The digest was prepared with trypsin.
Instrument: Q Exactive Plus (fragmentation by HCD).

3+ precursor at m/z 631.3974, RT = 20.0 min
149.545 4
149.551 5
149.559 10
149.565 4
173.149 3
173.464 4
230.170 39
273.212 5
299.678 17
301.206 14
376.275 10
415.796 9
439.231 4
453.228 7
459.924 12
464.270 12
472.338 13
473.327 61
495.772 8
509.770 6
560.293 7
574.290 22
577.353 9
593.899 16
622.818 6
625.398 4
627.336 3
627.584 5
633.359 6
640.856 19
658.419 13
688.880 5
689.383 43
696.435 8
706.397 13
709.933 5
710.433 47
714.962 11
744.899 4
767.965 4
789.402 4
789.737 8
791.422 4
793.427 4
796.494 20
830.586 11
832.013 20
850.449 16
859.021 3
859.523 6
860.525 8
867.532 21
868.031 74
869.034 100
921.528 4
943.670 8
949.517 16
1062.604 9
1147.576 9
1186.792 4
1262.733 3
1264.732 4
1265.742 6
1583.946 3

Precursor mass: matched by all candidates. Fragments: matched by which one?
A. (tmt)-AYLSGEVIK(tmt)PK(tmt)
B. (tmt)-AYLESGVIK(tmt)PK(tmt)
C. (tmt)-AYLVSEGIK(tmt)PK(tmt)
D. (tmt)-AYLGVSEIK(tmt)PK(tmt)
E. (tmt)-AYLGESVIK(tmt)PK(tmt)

Best fit: B
Number of matched b and y ions: 16 for A, 20 for B, 15 for C, 15 for D and 16 for E.

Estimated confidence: 0.99
Fragment annotation:
230.170	tag ion
273.212	a_1
301.206	b_1
376.275	y_1
415.796	y_3^2
464.270	b_2
472.338	y_4^2
473.327	y_2
577.353	b_3
593.899	y_7^2
625.398	precursor-H2O^3
658.419	y_8^2
706.397	b_4
710.433	b_9^2
714.962	y_9^2
793.427	b_5
796.494	y_10^2
830.586	y_3
850.449	b_6
921.528	a_7
943.670	y_4
949.517	b_7
1062.604	b_8
1186.792	y_7